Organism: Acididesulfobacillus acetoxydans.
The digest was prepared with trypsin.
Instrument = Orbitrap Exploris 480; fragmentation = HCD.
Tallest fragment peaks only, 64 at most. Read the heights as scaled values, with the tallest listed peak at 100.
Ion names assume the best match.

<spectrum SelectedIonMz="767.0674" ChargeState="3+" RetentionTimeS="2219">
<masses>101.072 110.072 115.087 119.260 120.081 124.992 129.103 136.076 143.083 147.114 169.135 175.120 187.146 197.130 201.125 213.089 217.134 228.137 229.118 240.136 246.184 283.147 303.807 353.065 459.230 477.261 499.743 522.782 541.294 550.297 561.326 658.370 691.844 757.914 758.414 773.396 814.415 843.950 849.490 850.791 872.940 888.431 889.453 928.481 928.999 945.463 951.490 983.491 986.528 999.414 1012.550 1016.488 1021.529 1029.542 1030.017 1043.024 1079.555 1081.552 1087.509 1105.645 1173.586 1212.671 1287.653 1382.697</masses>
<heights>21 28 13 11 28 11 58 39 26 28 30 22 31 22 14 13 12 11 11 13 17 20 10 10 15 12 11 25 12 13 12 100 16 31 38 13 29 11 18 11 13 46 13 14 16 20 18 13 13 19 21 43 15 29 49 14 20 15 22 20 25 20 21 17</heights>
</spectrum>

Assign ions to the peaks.
y1 (175.120); y4 (561.326); y5 (658.370); y6 (773.396); y7 (888.431); y8 (1016.488); y9 (1087.509); y11 (1287.653); y16++ (928.481); y18++ (1029.542); b2 (143.083); b10 (1012.550); b11++ (550.297); b12 (1212.671); y8-H2O++ (499.743); y12-H2O (1382.697); b11-H2O (1081.552); b11-H2O++ (541.294); a2 (115.087); Imm-Q (101.072)

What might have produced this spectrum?
AAVSDIDRAISLAQDDPSLWR (high, 99%)

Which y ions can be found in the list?
y1, y4, y5, y6, y7, y8, y9, y11, y16 and y18.

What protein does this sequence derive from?
O-antigen ligase-related protein (DEACI_0241, A0A8S0Y1L6), residues 625 to 645.

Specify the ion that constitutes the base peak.
Peak at m/z 658.370, assigned y5: the last 5 residues (PSLWR), charge 1+.